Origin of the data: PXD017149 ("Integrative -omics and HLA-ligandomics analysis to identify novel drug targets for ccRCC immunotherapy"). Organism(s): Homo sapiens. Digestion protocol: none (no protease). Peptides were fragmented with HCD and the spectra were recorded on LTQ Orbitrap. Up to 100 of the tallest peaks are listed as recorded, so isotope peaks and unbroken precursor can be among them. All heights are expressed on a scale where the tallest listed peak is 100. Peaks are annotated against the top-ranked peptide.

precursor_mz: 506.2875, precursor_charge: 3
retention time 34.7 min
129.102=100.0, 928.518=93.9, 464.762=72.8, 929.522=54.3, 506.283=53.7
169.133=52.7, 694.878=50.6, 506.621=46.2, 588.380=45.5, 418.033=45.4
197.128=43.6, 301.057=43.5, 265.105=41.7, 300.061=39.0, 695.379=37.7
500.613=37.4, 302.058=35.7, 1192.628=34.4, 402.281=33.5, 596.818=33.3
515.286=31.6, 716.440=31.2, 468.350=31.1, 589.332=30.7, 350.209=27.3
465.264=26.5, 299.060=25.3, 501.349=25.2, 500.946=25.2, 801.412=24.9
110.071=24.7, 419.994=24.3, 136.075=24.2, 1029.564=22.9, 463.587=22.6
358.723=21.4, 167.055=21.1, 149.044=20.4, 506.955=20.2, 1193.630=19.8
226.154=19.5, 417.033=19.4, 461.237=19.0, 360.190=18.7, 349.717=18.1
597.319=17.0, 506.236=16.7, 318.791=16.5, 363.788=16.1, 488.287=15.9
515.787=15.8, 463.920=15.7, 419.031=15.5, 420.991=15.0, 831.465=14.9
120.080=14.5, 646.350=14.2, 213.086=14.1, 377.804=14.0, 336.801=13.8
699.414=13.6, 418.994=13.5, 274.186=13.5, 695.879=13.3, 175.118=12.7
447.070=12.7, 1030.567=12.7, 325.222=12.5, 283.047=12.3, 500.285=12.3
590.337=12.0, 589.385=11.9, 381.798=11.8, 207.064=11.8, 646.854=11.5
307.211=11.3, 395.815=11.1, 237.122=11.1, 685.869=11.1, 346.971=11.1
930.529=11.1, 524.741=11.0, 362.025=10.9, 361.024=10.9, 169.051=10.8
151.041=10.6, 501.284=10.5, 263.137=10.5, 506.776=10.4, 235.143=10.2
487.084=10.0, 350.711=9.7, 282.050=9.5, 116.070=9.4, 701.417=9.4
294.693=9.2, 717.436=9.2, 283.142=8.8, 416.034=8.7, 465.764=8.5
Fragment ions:
  175.118 y1
  274.186 y2
  402.281 y3
  501.349 y4
  588.380 y5
  294.693 y5²⁺
  716.440 y6
  358.723 y6²⁺
  831.465 y7
  928.518 y8
  464.762 y8²⁺
  1029.564 y9
  515.286 y9²⁺
  1192.628 y10
  596.818 y10²⁺
  646.350 y11²⁺
  694.878 y12²⁺
  463.587 y12³⁺
  226.154 b2
  325.222 b3
  488.287 b4
  589.332 b5
  801.412 b7
  699.414 y6-NH3
  349.717 y6-H2O²⁺
  350.209 y6-NH3²⁺
  685.869 y12-H2O²⁺
  307.211 b3-H2O
  500.285 parent-H2O³⁺
  500.613 parent-NH3³⁺
  506.283 parent³⁺
  169.133 PV-CO internal
  197.128 PV internal
  213.086 PD internal
  235.143 VY-CO internal
  263.137 VY internal
  360.190 PVY internal
  461.237 PVYT internal
  136.075 immonium Y
  350.711 y6-NH3²⁺+i
  463.920 y12³⁺+i
  465.264 y8²⁺+i
  465.764 y8²⁺+2i
  500.946 parent-NH3³⁺+i
  501.284 parent-NH3³⁺+2i
  506.621 parent³⁺+i
  506.955 parent³⁺+2i
  515.787 y9²⁺+i
  589.385 y5+i
  590.337 b5+i
  597.319 y10²⁺+i
  646.854 y11²⁺+i
  695.379 y12²⁺+i
  695.879 y12²⁺+2i
  929.522 y8+i
  930.529 y8+2i
  1030.567 y9+i
  1193.630 y10+i
Shortlist:
  KPVYTPDQSVKVR	secure
Modified residues: none
Theoretical neutral mass: 1515.8409 Da
Matched intensity: 64%
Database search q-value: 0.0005
Protein match: Complement C5 (C5, P01031)
Position in protein: 132-144
Residues whose order the peaks leave open: none